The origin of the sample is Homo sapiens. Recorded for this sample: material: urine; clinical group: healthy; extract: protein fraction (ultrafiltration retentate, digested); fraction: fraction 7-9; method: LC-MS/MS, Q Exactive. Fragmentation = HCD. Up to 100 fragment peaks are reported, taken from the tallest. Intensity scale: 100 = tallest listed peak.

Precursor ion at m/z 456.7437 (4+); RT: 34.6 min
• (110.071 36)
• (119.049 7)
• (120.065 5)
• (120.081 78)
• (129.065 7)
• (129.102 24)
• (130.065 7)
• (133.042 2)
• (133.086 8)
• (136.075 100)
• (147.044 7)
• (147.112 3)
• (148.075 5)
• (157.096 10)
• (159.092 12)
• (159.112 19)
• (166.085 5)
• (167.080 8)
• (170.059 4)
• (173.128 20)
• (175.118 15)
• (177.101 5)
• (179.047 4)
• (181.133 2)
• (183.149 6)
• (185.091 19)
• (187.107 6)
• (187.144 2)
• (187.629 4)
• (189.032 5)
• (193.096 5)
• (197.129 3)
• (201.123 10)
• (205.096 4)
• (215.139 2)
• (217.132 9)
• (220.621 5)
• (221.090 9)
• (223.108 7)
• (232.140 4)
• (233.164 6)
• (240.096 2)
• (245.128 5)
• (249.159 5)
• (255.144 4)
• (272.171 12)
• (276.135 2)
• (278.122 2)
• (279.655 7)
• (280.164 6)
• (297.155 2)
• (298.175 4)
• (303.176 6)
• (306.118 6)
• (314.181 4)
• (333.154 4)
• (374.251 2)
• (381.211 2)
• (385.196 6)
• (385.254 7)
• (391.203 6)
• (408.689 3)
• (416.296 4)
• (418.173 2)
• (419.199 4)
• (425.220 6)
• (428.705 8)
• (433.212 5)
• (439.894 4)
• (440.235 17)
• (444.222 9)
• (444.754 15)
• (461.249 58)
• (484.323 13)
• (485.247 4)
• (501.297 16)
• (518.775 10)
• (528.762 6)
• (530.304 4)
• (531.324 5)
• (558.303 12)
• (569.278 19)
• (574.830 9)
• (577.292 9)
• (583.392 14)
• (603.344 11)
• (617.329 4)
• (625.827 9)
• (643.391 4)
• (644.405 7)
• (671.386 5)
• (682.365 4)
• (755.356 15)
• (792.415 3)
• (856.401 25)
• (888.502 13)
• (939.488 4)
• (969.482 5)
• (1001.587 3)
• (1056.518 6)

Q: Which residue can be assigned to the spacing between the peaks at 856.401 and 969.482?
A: Difference 113.081, in line with leucine or isoleucine (L/I) (residue mass 113.084).

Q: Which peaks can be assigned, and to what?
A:
110.071  immonium H
120.081  immonium F
159.092  immonium W
175.118  y1
220.621  y4(2+)
232.140  y2
276.135  y5-H2O(2+)
279.655  b5(2+)
280.164  int IPS-H2O
297.155  b3-NH3
298.175  int IPS
303.176  y3
314.181  b3
333.154  int GQF
385.196  y10(3+)
428.705  y7(2+)
440.235  y4
444.222  b4-NH3
461.249  b4
485.247  y8(2+)
528.762  y9(2+)
530.304  a5
558.303  b5
569.278  y5
577.292  y10(2+)
643.391  a6
671.386  b6
755.356  y6
856.401  y7
969.482  y8
1056.518  y9

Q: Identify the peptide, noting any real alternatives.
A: KGQFPIPSITWEHAGR (prob. 0.99)

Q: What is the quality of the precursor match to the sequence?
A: The error is -1.2 ppm relative to the theoretical m/z of 456.7442.

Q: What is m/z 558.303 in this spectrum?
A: The peak at m/z 558.303 is the ion b5, which here means the first 5 residues (KGQFP), charge 1+.